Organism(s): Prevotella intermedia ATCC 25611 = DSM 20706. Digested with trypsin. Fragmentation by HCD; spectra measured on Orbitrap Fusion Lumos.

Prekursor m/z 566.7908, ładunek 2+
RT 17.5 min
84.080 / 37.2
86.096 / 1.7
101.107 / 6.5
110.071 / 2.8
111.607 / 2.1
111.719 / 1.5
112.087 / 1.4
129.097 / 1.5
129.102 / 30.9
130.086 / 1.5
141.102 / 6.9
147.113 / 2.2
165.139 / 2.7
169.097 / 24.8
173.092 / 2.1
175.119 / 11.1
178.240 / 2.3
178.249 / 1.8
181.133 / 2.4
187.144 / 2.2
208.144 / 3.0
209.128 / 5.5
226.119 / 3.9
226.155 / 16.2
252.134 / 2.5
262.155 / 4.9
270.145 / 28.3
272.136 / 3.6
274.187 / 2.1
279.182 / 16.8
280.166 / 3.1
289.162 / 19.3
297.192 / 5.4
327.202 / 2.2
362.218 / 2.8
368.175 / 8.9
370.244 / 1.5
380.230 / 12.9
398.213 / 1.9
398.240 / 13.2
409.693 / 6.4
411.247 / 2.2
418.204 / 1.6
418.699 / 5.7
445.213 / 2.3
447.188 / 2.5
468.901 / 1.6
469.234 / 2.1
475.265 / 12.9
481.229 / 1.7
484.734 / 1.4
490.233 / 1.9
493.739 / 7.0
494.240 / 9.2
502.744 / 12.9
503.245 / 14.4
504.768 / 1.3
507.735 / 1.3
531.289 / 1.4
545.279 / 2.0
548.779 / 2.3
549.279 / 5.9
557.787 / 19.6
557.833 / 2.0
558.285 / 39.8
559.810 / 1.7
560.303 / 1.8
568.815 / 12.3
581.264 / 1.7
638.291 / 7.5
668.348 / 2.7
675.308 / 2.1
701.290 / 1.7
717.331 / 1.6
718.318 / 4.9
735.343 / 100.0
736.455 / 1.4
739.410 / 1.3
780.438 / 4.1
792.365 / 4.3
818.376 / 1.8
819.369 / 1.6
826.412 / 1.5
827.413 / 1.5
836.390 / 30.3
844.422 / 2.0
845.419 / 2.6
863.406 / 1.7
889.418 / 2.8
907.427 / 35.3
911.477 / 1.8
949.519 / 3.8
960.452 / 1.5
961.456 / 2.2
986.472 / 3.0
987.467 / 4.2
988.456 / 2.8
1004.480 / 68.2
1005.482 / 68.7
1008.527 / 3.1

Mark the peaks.
y6 735.343, y9 isotope 1005.482, y9 1004.480, imm(K-NH3) 84.080, y8 907.427, y7 836.390, int. PAT 270.145, int. PA 169.097, precursor-H2O++ 557.787, y2 289.162, b3-H2O 279.182, b2 226.155, y9++ isotope 503.245, b4 398.240, b4-H2O 380.230, y9++ 502.744, y1 175.119, y6++ 368.175, y5 638.291, y9-H2O++ 493.739, int. PA-CO 141.102, a1 101.107, y7-H2O++ 409.693, y7++ 418.699, b2-NH3 209.128, b3 297.192, y6-NH3 718.318, y2-NH3 272.136, b3-NH3 280.166, y9-H2O 986.472, b2-H2O 208.144, y8-H2O 889.418, int. PAT-H2O 252.134, int. PGYE 447.188, y8-H2O++ 445.213, int. AT 173.092, b8 844.422, y7-H2O 818.376, y4 581.264, y6-H2O 717.331, y7-NH3 819.369, y3 418.204, b8-H2O isotope 827.413, a4 370.244, b8-H2O 826.412, imm(R-NH3) 112.087

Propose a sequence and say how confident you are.
KPATPGYENR, firm, 99%

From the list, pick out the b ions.
b2, b3, b4 and b8.